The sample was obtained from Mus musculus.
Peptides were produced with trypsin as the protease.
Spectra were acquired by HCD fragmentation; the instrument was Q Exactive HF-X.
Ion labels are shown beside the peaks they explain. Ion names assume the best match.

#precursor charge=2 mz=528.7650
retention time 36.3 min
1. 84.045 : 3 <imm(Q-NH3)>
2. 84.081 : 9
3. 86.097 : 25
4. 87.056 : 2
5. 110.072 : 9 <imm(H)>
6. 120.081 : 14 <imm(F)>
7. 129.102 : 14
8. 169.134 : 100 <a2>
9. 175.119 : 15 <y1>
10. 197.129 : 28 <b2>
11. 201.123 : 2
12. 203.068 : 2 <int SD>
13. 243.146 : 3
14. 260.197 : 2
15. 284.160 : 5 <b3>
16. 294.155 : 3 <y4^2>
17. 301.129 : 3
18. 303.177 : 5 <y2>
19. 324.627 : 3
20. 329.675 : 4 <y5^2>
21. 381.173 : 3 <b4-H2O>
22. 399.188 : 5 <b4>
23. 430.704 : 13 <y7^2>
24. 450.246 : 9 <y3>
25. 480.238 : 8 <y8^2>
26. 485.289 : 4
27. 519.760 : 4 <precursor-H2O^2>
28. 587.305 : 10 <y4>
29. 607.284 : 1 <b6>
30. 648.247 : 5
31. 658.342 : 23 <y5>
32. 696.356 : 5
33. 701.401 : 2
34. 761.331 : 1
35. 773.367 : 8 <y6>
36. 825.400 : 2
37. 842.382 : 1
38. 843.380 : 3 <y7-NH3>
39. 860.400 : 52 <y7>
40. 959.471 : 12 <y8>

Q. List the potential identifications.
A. PVSDAHFQR, 99%